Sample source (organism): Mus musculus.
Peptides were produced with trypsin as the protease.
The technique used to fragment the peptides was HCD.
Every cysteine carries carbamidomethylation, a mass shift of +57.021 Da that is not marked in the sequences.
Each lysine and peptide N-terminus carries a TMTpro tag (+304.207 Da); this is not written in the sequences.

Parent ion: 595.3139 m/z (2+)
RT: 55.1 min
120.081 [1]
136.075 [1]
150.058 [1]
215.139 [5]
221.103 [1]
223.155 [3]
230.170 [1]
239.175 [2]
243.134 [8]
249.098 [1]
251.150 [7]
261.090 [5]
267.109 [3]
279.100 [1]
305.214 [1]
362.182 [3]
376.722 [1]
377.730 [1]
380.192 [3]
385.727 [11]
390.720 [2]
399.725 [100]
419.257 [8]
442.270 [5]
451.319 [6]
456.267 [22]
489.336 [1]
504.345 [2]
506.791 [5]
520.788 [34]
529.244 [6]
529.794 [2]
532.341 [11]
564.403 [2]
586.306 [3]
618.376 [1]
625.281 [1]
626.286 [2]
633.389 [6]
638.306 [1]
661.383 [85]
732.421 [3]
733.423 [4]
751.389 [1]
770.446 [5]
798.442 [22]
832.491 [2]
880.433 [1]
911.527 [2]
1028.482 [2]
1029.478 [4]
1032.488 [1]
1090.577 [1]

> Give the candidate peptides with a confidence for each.
NLEHLEM
Probability correct: 98%

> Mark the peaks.
y1 150.058, internal-LE-CO 215.139, internal-HL-CO 223.155, internal-LE 243.134, internal-EH-H2O 249.098, internal-HL 251.150, y2-H2O 261.090, internal-EH 267.109, y2 279.100, whole tag 305.214, internal-LEH-H2O 362.182, internal-LEH 380.192, b4-H2O++ 390.720, b4++ 399.725, b1 419.257, b5++ 456.267, a2 504.345, b6++ 520.788, y4 529.244, b2 532.341, precursor-H2O++ 586.306, a3 633.389, b3 661.383, a4 770.446, b4 798.442, b5 911.527

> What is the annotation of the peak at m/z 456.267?
The peak at m/z 456.267 is assigned to b5++, which represents the first 5 residues (NLEHL), charge 2+.

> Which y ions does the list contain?
y1, y2 and y4.

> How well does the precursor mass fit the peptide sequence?
theoretical_mz=595.3140; error=-0.1 ppm.